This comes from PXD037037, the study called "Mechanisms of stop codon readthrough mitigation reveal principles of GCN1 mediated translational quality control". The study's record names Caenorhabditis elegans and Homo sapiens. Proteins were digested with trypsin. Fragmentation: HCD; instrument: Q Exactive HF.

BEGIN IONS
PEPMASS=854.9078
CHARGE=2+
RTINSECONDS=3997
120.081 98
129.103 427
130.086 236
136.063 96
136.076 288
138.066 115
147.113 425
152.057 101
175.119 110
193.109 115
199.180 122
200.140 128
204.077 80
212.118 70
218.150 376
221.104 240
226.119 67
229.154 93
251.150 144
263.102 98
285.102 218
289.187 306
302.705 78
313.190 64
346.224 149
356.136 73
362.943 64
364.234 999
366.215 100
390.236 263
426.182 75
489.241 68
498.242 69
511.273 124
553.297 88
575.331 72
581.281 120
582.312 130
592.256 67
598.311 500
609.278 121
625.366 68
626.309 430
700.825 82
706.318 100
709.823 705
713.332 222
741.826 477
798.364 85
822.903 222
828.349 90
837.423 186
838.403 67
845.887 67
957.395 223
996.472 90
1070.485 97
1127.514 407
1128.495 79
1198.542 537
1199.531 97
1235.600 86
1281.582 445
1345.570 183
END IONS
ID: LLHM[Oxidation]AGIEDC[Carbamidomethyl]YTAAK
Assignment confidence: 0.99
PTMs: oxidation on M4 and carbamidomethylation on C10; Calculated monoisotopic mass: 1707.7960 Da; Share of listed intensity explained: 69%; Cleavages seen: 14 of 14; Protein match: Small ribosomal subunit protein uS5 (rps-2, P51403); Location: 209-223; Protein's organism: Caenorhabditis elegans; Observed mass: 1707.801 Da; Residues whose order the peaks leave open: none
Marked peaks: y1-H2O = 129.103, y1-NH3 = 130.086, immonium Y = 136.076, y1 = 147.113, a2 = 199.180, y2-H2O = 200.140, y2 = 218.150, internal LH = 251.150, internal HM[Oxidation] = 285.102, y3 = 289.187, b3-H2O = 346.224, internal HM[Oxidation]A = 356.136, b3 = 364.234, y4 = 390.236, b4 = 511.273, y5 = 553.297, b6-CH4SO = 575.331, b5 = 582.312, y13-CH4SO 2+ = 709.823, y6 = 713.332, y13 2+ = 741.826, y14 2+ = 798.364, precursor-CH4SO 2+ = 822.903, y7 = 828.349, precursor-H2O 2+ = 845.887, y8 = 957.395, b9 = 996.472, y9 = 1070.485, y10 = 1127.514, y11 = 1198.542, y12-CH4SO = 1281.582, y12 = 1345.570